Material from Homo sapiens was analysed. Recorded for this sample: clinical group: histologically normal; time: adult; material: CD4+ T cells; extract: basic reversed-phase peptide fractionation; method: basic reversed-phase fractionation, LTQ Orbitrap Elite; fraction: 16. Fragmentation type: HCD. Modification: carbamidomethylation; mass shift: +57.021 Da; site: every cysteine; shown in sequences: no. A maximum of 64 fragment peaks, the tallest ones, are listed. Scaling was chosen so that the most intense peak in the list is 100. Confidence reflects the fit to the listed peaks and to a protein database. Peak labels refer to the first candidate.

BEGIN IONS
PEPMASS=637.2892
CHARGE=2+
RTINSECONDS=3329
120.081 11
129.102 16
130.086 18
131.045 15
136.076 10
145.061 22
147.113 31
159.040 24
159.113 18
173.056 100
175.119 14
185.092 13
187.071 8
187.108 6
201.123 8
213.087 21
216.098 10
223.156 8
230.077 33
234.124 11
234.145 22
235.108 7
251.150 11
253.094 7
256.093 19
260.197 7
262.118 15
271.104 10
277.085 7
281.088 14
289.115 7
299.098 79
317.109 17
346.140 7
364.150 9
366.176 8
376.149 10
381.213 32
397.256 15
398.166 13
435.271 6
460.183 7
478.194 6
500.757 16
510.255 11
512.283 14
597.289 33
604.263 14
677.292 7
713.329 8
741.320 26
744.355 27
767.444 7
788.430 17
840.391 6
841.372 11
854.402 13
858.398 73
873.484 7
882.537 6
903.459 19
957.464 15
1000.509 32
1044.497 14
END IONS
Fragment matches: 147.113 (y1 +K) | 234.145 (y2 +S) | 381.213 (y3 +F) | 510.255 (y4 +E) | 597.289 (y5 +S) | 744.355 (y6 +F) | 858.398 (y7 +N) | 957.464 (y8 +V) | 1044.497 (y9 +S) | 159.040 (b1 +(+43.01)-D) | 230.077 (b2 +A) | 317.109 (b3 +S) | 677.292 (b6 +VNF) | 129.102 (y1-H2O) | 130.086 (y1-NH3) | 840.391 (y7-H2O) | 841.372 (y7-NH3) | 299.098 (b3-H2O) | 398.166 (b4-H2O) | 131.045 (a1) | 289.115 (a3) | 159.113 (internal-SV-CO) | 187.108 (internal-SV) | 234.124 (internal-NF-CO) | 235.108 (internal-FS) | 262.118 (internal-NF) | 346.140 (internal-FSE-H2O) | 364.150 (internal-FSE) | 478.194 (internal-NFSE) | 120.081 (imm F)
Hits: {"(+43.01)-DASVNFSEFSK": "99%"}
Molecular formula: C55H80N14O21
Monoisotopic mass: 1272.5622 Da
Backbone bonds with an ion: 10 of 10
From protein: High mobility group protein B1 (HMGB1, P09429)
Position in protein: 33-43
Precursor neutral mass: 1272.564 Da